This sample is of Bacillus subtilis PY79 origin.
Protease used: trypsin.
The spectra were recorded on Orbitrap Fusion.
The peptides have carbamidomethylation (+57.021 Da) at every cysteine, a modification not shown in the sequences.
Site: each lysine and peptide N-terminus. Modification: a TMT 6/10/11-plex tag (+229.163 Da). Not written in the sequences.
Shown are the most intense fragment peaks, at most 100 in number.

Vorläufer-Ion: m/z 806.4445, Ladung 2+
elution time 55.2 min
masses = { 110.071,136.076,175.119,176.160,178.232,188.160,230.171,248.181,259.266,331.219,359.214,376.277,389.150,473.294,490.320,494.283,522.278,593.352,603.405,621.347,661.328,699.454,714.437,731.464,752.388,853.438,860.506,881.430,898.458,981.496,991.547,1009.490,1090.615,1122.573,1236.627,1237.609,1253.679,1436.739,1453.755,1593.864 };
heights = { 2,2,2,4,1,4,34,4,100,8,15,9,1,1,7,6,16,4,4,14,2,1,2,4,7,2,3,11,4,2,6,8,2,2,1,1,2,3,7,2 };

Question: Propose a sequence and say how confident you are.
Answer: EYVMEQLNK
Est. probability: 99%

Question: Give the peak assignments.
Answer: 136.076 imm. Y, 230.171 tag ion, 331.219 a1, 359.214 b1, 376.277 y1, 389.150 internal MEQ, 473.294 y2-NH3, 490.320 y2, 494.283 a2, 522.278 b2, 593.352 a3, 603.405 y3, 621.347 b3, 714.437 y4-NH3, 731.464 y4, 752.388 b4, 853.438 a5, 860.506 y5, 881.430 b5, 981.496 a6, 991.547 y6, 1009.490 b6, 1090.615 y7, 1122.573 b7, 1236.627 b8, 1253.679 y8

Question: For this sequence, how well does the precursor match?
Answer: Calculated m/z: 806.4445; error: 0.0 ppm.

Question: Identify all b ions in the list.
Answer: b1, b2, b3, b4, b5, b6, b7 and b8.

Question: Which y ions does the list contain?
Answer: y1, y2, y3, y4, y5, y6, y7 and y8.

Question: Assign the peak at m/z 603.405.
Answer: The peak at m/z 603.405 is assigned to y3, which represents the last 3 residues (LNK), charge 1+.